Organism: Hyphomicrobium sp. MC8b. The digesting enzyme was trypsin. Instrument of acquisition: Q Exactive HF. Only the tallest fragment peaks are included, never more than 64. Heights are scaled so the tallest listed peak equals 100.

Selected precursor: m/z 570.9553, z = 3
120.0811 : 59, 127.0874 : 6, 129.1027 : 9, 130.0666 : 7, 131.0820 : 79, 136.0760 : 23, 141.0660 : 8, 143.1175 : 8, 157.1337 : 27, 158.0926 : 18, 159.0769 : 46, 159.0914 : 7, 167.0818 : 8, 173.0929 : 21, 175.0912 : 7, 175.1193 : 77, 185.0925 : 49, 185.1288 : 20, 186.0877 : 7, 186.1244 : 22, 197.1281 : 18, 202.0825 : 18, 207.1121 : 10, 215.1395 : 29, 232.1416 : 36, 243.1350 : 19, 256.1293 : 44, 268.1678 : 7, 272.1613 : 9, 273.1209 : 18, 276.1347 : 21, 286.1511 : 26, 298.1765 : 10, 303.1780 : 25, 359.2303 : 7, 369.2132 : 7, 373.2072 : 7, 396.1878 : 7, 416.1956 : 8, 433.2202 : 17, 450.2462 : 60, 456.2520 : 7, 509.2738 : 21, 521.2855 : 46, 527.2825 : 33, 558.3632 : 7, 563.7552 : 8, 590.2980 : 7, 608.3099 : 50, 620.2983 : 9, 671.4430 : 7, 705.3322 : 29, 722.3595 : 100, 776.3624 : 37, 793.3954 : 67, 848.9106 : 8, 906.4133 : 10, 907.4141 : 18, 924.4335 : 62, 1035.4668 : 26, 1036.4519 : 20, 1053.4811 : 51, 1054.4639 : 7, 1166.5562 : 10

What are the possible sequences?
- SALTTAIEMANSAFQR (0.99)

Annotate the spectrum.
Imm-F: 120.0811
a2: 131.0820
b2-H2O: 141.0660
internal-AL-CO: 157.1337
y1-NH3: 158.0926
b2: 159.0769
internal-TA: 173.0929
y1: 175.1193
internal-AL: 185.1288
internal-AN: 186.0877
internal-LT-H2O: 197.1281
internal-NS: 202.0825
internal-LT: 215.1395
internal-IE: 243.1350
b3: 272.1613
internal-ANS: 273.1209
internal-FQ: 276.1347
y2-NH3: 286.1511
y2: 303.1780
b4: 373.2072
y3-NH3: 433.2202
y3: 450.2462
y4: 521.2855
b6-H2O: 527.2825
y5: 608.3099
y6-NH3: 705.3322
y6: 722.3595
y7-NH3: 776.3624
y7: 793.3954
y8-NH3: 907.4141
y8: 924.4335
y9-H2O: 1035.4668
y9-NH3: 1036.4519
y9: 1053.4811
y10: 1166.5562

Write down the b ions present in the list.
b2, b3 and b4.